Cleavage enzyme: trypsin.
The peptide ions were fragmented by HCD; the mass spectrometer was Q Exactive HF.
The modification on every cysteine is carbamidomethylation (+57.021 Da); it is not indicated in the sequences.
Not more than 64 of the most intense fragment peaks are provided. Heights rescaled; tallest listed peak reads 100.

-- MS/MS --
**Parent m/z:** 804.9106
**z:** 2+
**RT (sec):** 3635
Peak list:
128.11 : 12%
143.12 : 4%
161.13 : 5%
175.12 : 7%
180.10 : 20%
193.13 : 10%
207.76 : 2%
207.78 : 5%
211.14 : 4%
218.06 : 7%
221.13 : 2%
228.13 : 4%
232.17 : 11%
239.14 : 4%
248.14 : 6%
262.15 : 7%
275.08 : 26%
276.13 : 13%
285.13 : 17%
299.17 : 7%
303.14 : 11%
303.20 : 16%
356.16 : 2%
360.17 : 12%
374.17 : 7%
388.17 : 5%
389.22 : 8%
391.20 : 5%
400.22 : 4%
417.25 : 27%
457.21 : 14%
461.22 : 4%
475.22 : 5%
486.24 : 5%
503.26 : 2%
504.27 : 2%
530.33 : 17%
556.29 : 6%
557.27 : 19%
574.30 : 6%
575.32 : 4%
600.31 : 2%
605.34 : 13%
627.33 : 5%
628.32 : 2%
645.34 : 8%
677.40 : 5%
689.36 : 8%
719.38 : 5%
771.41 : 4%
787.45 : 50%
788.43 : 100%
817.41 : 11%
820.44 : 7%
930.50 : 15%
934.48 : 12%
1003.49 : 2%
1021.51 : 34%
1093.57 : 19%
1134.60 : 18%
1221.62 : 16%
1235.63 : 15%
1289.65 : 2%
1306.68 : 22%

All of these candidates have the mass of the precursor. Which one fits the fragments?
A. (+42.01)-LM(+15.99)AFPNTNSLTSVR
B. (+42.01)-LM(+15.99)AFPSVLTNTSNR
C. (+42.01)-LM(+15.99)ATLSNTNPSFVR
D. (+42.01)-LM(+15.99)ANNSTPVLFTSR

C; (+42.01)-LM(+15.99)ATLSNTNPSFVR.

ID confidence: 0.85
Identified fragments:
128.11	a_1
175.12	y_1
239.14	b_2-64
285.13	b_2-18
303.14	b_2
356.16	b_3-18
374.17	b_3
457.21	b_4-18
475.22	b_4
605.34	y_5
719.38	y_6
820.44	y_7
934.48	y_8
1003.49	y_9-18
1021.51	y_9
1134.60	y_10
1235.63	y_11
1289.65	y_12-17
1306.68	y_12